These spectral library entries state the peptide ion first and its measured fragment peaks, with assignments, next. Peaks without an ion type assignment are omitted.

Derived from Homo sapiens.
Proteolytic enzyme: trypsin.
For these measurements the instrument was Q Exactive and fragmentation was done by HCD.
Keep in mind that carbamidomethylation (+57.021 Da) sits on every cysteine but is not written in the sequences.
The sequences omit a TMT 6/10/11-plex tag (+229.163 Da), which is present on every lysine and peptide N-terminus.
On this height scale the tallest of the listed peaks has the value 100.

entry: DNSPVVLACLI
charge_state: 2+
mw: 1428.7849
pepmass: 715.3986
peaks:
  133.043: 12  # imm(C(cam))
  157.134: 3  # LA-CO internal
  185.129: 2  # LA internal
  185.165: 3  # VL-CO internal
  197.129: 3  # PV internal
  204.081: 1  # AC-CO internal
  213.160: 4  # VL internal
  230.170: 18  # whole tag
  232.075: 7  # AC internal
  245.186: 5  # y2
  246.127: 18  # CL-CO internal
  274.122: 7  # CL internal
  345.158: 5  # LAC internal
  345.197: 3  # b1
  459.240: 5  # b2
  518.279: 7  # a3
  528.262: 7  # b3-H2O
  546.273: 26  # b3
  625.316: 2  # b4-H2O
  643.325: 6  # b4
  742.394: 100  # b5
  813.469: 13  # a6
  841.463: 83  # b6
  954.546: 18  # b7
  1025.585: 11  # b8
Estimated confidence: 99%

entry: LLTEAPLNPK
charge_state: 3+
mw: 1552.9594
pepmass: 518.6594
peaks:
  183.149: 20  # PL-CO internal
  211.144: 10  # PL internal
  230.170: 39  # whole tag
  237.168: 18  # y2(2+)
  315.259: 9  # a1
  325.187: 11  # PLN internal
  343.254: 23  # b1
  376.275: 43  # y1
  428.343: 3  # a2
  456.338: 22  # b2
  473.328: 100  # y2
  529.392: 3  # a3
  539.376: 14  # b3-H2O
  557.386: 21  # b3
  569.359: 3  # y3-H2O
  570.345: 3  # y3-NH3
  587.371: 18  # y3
  658.433: 14  # a4
  668.418: 10  # b4-H2O
  686.428: 86  # b4
  700.457: 5  # y4
  729.470: 9  # a5
  739.455: 4  # b5-H2O
  757.465: 68  # b5
  854.516: 2  # b6
Estimated confidence: 99%

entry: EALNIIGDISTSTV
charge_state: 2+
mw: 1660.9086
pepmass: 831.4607
peaks:
  161.092: 5  # ST-CO internal
  171.077: 10  # ST-H2O internal
  171.113: 2  # IG internal
  189.087: 9  # ST internal
  201.124: 11  # y2-H2O
  219.134: 9  # y2
  228.134: 2  # LN internal
  229.118: 2  # DI internal
  230.170: 7  # whole tag
  286.140: 11  # IGD internal
  288.156: 2  # y3-H2O
  331.219: 2  # a1
  359.213: 9  # b1
  373.171: 3  # GDIS internal
  399.224: 2  # IIGD internal
  402.255: 2  # a2
  430.250: 16  # b2
  515.340: 3  # a3
  543.334: 21  # b3
  629.383: 5  # a4
  657.377: 100  # b4
  742.466: 14  # a5
  770.462: 89  # b5
  855.549: 2  # a6
  883.546: 20  # b6
  940.567: 8  # b7
  1038.567: 2  # b8-NH3
  1055.594: 71  # b8
  1140.681: 2  # a9
  1168.685: 4  # b9
  1237.697: 2  # b10-H2O
  1255.713: 2  # b10
Estimated confidence: 99%